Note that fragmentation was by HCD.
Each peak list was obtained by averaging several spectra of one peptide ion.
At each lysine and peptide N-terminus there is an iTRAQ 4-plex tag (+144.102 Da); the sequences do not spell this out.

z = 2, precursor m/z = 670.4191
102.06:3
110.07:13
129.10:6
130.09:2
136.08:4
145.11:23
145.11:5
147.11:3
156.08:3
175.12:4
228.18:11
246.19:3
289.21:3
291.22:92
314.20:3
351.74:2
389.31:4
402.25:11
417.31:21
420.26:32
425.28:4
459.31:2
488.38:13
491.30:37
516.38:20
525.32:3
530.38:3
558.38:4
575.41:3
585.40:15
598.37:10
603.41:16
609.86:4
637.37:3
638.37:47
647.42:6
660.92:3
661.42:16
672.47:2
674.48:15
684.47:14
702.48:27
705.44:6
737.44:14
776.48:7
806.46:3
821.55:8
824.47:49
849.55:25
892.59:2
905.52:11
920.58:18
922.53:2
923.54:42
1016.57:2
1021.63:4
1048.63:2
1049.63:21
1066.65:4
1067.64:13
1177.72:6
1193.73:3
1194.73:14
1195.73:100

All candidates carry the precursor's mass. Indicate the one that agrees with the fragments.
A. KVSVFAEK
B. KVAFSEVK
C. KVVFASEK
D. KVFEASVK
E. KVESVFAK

Answer: A
Count the b and y ions that match: 17 for A, 7 for B, 9 for C, 7 for D and 7 for E.

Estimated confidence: 99%
Marked peaks: 102.06 is imm(E) | 145.11 is intact tag | 291.22 is y1 | 351.74 is b4++ | 389.31 is a1 | 402.25 is y2-H2O | 417.31 is b1 | 420.26 is y2 | 425.28 is b5++ | 488.38 is a2 | 491.30 is y3 | 516.38 is b2 | 525.32 is b7++ | 575.41 is a3 | 585.40 is b3-H2O | 603.41 is b3 | 638.37 is y4 | 661.42 is p-H2O++ | 674.48 is a4 | 684.47 is b4-H2O | 702.48 is b4 | 737.44 is y5 | 806.46 is y6-H2O | 821.55 is a5 | 824.47 is y6 | 849.55 is b5 | 892.59 is a6 | 905.52 is y7-H2O | 920.58 is b6 | 923.54 is y7 | 1021.63 is a7 | 1049.63 is b7